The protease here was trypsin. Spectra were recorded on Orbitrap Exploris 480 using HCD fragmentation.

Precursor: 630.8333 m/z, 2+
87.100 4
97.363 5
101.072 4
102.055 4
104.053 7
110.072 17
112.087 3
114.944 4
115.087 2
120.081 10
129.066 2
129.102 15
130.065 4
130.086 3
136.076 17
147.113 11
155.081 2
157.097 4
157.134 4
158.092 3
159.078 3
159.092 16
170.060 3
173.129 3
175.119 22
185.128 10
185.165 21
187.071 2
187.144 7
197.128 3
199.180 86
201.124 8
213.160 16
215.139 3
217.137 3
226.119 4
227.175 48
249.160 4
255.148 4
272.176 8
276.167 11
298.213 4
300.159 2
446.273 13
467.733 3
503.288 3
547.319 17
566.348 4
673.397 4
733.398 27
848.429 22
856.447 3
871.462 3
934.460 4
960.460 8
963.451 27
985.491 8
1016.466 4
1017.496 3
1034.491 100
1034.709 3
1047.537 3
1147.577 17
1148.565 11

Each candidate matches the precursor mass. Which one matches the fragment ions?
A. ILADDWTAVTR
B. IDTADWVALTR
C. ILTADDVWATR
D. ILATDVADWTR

(A)

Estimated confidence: high
Fragment ions:
| m/z | ion |
|---|---|
| 112.087 | R-NH3 immonium |
| 157.134 | int(LA-CO) |
| 158.092 | y1-NH3 |
| 159.078 | int(AD-CO) |
| 159.092 | W immonium |
| 173.129 | int(VT-CO) |
| 175.119 | y1 |
| 185.128 | int(LA) |
| 187.071 | int(AD) |
| 199.180 | a2 |
| 201.124 | int(VT) |
| 227.175 | b2 |
| 276.167 | y2 |
| 298.213 | b3 |
| 446.273 | y4 |
| 547.319 | y5 |
| 733.398 | y6 |
| 848.429 | y7 |
| 963.451 | y8 |
| 985.491 | b9 |
| 1034.491 | y9 |
| 1147.577 | y10 |